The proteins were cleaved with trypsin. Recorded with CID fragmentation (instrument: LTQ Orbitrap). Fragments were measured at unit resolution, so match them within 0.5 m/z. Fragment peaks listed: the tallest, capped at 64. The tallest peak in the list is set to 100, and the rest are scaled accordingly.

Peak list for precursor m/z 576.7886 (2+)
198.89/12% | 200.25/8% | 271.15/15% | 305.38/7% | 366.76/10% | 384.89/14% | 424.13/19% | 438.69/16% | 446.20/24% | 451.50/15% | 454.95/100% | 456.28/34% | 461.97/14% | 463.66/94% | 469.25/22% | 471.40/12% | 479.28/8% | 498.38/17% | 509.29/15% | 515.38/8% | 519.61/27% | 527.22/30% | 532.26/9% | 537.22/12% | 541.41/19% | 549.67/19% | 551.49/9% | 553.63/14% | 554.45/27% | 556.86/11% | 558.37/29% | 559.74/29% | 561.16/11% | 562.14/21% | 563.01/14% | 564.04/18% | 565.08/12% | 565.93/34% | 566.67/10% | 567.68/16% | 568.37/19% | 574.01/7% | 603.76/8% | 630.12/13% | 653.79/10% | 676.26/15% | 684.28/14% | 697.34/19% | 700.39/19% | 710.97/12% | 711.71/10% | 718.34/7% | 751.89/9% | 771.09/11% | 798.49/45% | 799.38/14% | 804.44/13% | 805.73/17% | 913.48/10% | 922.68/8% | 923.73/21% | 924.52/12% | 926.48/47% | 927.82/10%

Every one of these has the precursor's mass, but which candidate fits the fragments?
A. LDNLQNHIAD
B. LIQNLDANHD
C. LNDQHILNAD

Candidate B.

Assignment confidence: confident
Annotated peaks:
271.15  y2
454.95  y8-18(2+)
456.28  y4
463.66  y8(2+)
469.25  b4
684.28  y6
697.34  b6
798.49  y7
799.38  y7 iso1
926.48  y8